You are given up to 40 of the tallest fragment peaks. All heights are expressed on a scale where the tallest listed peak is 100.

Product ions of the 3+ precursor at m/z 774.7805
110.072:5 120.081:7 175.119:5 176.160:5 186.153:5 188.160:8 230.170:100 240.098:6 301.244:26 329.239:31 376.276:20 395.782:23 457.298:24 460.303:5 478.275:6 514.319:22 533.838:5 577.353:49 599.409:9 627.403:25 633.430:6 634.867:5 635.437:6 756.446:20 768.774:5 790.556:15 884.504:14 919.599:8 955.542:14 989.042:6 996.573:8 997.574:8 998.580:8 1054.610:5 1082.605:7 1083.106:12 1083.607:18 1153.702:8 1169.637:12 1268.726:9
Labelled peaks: [(120.081, "immonium F"), (230.170, "cleaved tag"), (301.244, "a(1)"), (329.239, "b(1)"), (376.276, "y(1)"), (395.782, "y(3)(2+)"), (457.298, "b(2)"), (460.303, "y(4)(2+)"), (514.319, "b(3)"), (533.838, "y(5)(2+)"), (577.353, "y(6)(2+)"), (599.409, "a(4)"), (627.403, "b(4)"), (634.867, "y(7)(2+)"), (756.446, "b(5)"), (768.774, "precursor-H2O(3+)"), (790.556, "y(3)"), (884.504, "b(6)"), (919.599, "y(4)"), (955.542, "b(7)"), (989.042, "y(14)-NH3(2+)"), (1054.610, "b(8)"), (1153.702, "y(6)"), (1169.637, "b(9)"), (1268.726, "y(7)")]
Suggested sequence: [TMT6plex]-VQGLEQAVDSFEGK[TMT6plex]K[TMT6plex]
Probability: 99%
Modified residues: a TMT 6/10/11-plex tag on the N-terminus, a TMT 6/10/11-plex tag on K14 and a TMT 6/10/11-plex tag on K15 | Elemental formula: C95[13C]12H175N22[15N]3O31 | Intensity explained: 81% | Bond coverage: 13 of 14 | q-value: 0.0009 | Protein: BAG family molecular chaperone regulator 3 (Bag3, Q9JLV1) | Residues: 437-451 | Protein's organism: Mus musculus

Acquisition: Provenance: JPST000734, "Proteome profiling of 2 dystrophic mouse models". Source organism: Mus musculus. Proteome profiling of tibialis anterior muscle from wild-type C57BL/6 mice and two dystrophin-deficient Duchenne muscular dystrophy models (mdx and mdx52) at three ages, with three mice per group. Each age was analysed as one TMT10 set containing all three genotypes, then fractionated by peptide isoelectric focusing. The protease here was trypsin. The mass spectrometer used was Q Exactive, with HCD as the fragmentation method.